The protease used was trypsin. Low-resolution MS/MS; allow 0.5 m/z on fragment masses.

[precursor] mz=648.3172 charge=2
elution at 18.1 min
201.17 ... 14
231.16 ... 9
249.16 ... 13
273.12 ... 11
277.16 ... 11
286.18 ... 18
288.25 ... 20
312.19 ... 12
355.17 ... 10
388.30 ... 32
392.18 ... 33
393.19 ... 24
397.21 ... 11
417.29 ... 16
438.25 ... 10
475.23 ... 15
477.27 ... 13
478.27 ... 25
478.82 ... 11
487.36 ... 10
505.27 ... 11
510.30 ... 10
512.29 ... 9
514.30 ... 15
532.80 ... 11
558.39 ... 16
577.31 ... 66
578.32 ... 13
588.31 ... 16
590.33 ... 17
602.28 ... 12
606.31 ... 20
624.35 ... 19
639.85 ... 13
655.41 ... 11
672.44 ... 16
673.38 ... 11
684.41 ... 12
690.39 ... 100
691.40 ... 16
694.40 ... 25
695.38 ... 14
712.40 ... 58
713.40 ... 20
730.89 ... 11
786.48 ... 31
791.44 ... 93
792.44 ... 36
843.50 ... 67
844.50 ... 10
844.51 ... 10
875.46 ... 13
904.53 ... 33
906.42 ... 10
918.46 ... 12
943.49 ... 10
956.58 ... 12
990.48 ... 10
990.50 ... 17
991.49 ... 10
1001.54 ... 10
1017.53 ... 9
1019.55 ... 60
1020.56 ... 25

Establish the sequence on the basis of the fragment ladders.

The 2+ precursor ion, m/z 648.3172, has neutral mass 1294.620 Da.

Take water plus a proton (19.018) as the start and read the y series from the C-terminus:
y2 288.25: +269.23 = possibly L/I + R (order not shown)
y3 417.29: +129.04 = E
y4 577.31: +160.02 = C(+57.02)
y5 690.39: +113.08 = L/I
y6 791.44: +101.05 = T
y7 904.53: +113.09 = L/I
y8 1019.55: +115.02 = D
From: last y ion; to: whole peptide (MH+); difference: 276.08 = possibly E + F, or E + M(+15.99), or L/I + Y (order not shown)

b series, reading in from the N-terminus, initial value a proton (1.007):
b2 277.16: +276.15 = possibly E + F, or E + M(+15.99), or L/I + Y (order not shown)
b3 392.18: +115.02 = D
b4 505.27: +113.09 = L/I
b5 606.31: +101.04 = T

Partial sequence: [276.15]DLTLC(cam)E[269.23]. Each L may be isoleucine.

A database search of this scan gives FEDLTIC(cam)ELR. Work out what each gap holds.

FE weighs 276.111, for the gap of 276.15.
LR weighs 269.185, for the gap of 269.23.
The peptide's calculated mass is 1294.623 Da.

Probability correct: 99%
Peak assignments: 249.16 is a2; 277.16 is b2; 288.25 is y2; 392.18 is b3; 417.29 is y3; 477.27 is a4; 505.27 is b4; 510.30 is y8(2+); 577.31 is y4; 578.32 is y4 isotope; 588.31 is b5-18; 606.31 is b5; 690.39 is y5; 691.40 is y5 isotope; 791.44 is y6; 792.44 is y6 isotope; 904.53 is y7; 990.50 is b8-18; 991.49 is b8-18 isotope; 1001.54 is y8-18; 1019.55 is y8; 1020.56 is y8 isotope